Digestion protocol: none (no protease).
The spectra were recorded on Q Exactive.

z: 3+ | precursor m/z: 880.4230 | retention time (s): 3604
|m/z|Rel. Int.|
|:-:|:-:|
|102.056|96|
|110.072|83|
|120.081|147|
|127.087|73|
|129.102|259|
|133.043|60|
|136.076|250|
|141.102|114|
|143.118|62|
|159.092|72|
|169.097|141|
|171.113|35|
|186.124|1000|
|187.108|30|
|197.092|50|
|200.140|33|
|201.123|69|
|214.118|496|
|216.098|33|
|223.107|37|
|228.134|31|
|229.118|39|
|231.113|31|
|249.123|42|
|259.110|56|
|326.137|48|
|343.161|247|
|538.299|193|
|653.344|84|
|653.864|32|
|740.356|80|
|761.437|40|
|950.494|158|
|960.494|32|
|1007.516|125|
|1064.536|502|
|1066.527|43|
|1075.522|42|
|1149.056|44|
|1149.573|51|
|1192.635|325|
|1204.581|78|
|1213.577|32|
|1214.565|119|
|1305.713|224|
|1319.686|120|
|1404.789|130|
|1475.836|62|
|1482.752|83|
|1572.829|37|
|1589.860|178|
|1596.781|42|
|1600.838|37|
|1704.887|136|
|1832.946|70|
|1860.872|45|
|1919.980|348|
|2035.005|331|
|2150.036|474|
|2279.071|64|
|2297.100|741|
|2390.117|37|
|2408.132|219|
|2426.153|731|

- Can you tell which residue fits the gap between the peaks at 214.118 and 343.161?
  Peak-to-peak difference 129.043; matches glutamate (E), residue mass 129.043.

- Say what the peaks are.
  {"E immonium": 102.056, "F immonium": 120.081, "Y immonium": 136.076, "internal AV-CO": 143.118, "internal AV": 171.113, "a2": 186.124, "b2-NH3": 197.092, "internal LS": 201.123, "b2": 214.118, "internal SQ": 216.098, "internal VE": 229.118, "b3-NH3": 326.137, "b3": 343.161, "y4": 538.299, "y6": 740.356, "y8": 950.494, "y18++": 960.494, "y9": 1007.516, "y10": 1064.536, "y20++": 1075.522, "y21++": 1149.056, "y11": 1192.635, "y22-H2O++": 1204.581, "y22++": 1213.577, "y12": 1305.713, "y13": 1404.789, "y15-NH3": 1572.829, "y15": 1589.860, "y16": 1704.887, "y17": 1832.946, "y18": 1919.980, "y19": 2035.005, "y20": 2150.036, "y21": 2297.100, "y22-H2O": 2408.132, "y22": 2426.153}

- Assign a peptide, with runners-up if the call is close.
  NVEFDDSQDNAVLKGGPLSDSYRL
How sure: 99%
Close rivals: none in contention